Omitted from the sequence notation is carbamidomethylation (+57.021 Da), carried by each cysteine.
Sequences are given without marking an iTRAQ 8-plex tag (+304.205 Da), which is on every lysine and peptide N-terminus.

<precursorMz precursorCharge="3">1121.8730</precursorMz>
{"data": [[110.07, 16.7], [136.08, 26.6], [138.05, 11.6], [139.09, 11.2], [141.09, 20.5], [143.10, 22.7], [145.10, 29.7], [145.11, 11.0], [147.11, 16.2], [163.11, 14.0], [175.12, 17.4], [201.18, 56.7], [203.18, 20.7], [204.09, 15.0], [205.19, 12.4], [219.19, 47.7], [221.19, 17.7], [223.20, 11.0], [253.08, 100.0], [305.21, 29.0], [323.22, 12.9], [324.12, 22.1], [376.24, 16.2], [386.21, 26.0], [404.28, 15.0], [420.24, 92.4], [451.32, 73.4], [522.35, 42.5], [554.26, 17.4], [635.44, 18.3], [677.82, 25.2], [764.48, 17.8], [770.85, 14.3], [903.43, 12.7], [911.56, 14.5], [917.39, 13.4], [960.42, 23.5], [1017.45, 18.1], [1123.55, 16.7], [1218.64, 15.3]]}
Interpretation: N[Deamidated]YRPVCGSDGETYNNICFFEIAK - 90%
Theoretical neutral mass: 3362.6161 Da | Precursor mass error: -5.6 ppm | Matched intensity: 34% | Bond coverage: 9 of 22 | Protein: Kazal-type proteinase inhibitor (Q673H2) | Location: 179-201 | Precursor neutral mass: 3362.597 Da | Order not fixed by the main ion series: Y2-D9, G10-E11, T12-I16, C17-F18
Fragment assignments: Y immonium = 136.08, b1 = 420.24, y1 = 451.32, y2 = 522.35, y3 = 635.44, b9++ = 677.82, y4 = 764.48, b11++ = 770.85, y5 = 911.56, y7 = 1218.64

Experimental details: Source organism: Penaeus vannamei. The digest was prepared with trypsin. Measured on Q Exactive HF.